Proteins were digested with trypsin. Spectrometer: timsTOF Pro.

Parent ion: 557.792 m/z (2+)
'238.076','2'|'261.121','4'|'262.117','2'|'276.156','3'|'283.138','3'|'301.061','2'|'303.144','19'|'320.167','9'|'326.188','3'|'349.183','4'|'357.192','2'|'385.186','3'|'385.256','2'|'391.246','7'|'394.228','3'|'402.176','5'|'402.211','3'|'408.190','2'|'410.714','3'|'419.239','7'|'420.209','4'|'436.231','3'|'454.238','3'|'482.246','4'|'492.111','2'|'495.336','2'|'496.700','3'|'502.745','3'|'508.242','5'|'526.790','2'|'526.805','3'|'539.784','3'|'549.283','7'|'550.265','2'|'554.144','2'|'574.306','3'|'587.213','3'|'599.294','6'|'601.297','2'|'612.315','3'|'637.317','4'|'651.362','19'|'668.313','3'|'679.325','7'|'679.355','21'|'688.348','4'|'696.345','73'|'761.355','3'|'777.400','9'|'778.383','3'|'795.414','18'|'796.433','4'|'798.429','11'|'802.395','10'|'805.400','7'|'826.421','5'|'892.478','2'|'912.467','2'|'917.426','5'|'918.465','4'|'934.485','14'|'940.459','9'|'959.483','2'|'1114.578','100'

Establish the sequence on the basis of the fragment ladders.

The precursor's neutral mass is 1113.569 Da, given m/z 557.792 and charge 2+.

The y ladder begins at 19.018 (water plus a proton) and is read from the C-terminus:
y? 436.231: +417.213 = an open gap
y? 599.294: +163.063 = Y
y? 696.345: +97.051 = P
y? 795.414: +99.069 = V
Subtract the last y ion from the whole peptide (MH+): 319.16 = a gap that could be R + Y

b ladder as read from the N-terminus, with a proton (1.007) as the base:
b2 320.167: +319.160 = a gap that could be R + Y
b3 419.239: +99.072 = V
b5 679.355: +260.116 = a gap that could be L/I + M(+15.99), or P + Y
b6 826.421: +147.066 = F
b7 940.459: +114.038 = N
MH+ minus water minus the last b ion: 156.11 = R

So far the sequence reads <gap 319.160>VPYFNR, with masses in place of the unread parts.

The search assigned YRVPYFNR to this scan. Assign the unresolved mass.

The gap of 319.160 is YR, calculated 319.164.
Total: 1113.572 Da calculated, 1113.569 Da from the precursor.

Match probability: 0.99
Marked peaks: int PY = 261.121, int FN = 262.117, b2-NH3 = 303.144, b2 = 320.167, a3 = 391.246, b3-NH3 = 402.211, int PYF = 408.190, b3 = 419.239, y3 = 436.231, prec-NH3++ = 549.283, y4 = 599.294, a5 = 651.362, y5-NH3 = 679.325, b5 = 679.355, y5 = 696.345, y6-NH3 = 778.383, y6 = 795.414, a6 = 798.429, b6 = 826.421, a7 = 912.467, y7-NH3 = 934.485, b7 = 940.459, prec = 1114.578